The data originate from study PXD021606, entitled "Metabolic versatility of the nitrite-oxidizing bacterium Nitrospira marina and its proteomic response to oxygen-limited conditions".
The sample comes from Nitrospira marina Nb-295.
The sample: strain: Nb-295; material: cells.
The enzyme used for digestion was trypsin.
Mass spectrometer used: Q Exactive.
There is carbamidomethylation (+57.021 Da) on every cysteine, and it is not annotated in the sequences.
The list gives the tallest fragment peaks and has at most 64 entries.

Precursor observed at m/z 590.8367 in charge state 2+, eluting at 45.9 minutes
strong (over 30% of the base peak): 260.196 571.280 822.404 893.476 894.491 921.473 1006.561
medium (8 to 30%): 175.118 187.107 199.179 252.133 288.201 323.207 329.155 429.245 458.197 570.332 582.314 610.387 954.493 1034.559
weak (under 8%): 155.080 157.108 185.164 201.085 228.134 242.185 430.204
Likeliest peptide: RGDELPPGVIK
Confidence: very high
Mods: none
Chemical formula: C52H89N15O16
Calculated monoisotopic mass: 1179.6612 Da
Matched intensity: 76%
Measured neutral mass: 1179.659 Da
Peaks accounted for: internal-PG 155.080; y2-H2O 242.185; internal-PPG 252.133; y2 260.196; b3 329.155; a4 430.204; b4 458.197; b5 571.280; y6 610.387; b8 822.404; a9 893.476; b9 921.473; a10 1006.561; b10 1034.559